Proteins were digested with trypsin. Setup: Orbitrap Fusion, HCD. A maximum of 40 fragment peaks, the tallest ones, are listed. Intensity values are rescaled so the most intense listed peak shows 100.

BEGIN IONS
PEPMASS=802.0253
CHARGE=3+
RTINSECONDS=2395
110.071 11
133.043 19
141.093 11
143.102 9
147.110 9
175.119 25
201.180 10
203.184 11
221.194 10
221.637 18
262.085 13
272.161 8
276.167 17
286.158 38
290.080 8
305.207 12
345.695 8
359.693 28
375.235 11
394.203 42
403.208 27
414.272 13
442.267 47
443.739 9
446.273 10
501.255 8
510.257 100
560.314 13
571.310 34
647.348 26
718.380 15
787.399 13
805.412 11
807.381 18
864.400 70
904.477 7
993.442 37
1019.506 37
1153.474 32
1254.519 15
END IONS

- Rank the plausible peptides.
  (itraq8)-HEFSVDMTC(cam)EGC(cam)SNAVTR
Reliability: firm, 99%

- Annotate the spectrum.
  175.119 y1; 276.167 y2; 375.235 y3; 446.273 y4; 560.314 y5; 647.348 y6; 807.381 y7; 864.400 y8; 993.442 y9; 1153.474 y10; 1254.519 y11; 442.267 b1; 221.637 b1^2+; 571.310 b2; 286.158 b2^2+; 718.380 b3; 359.693 b3^2+; 805.412 b4; 403.208 b4^2+; 904.477 b5; 1019.506 b6; 510.257 b6^2+; 787.399 b4-H2O; 394.203 b4-H2O^2+; 443.739 b5-H2O^2+; 501.255 b6-H2O^2+; 414.272 a1; 262.085 internal TC(cam); 272.161 internal AVT; 290.080 internal C(cam)E; 110.071 immonium H; 133.043 immonium C(cam)

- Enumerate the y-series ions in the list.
  y1, y2, y3, y4, y5, y6, y7, y8, y9, y10 and y11.

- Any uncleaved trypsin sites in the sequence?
  No missed sites.

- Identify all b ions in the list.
  b1, b2, b3, b4, b5 and b6.

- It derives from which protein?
  Copper transport protein ATOX1 (ATOX1, A0A8D0IR62), residues 43 to 60.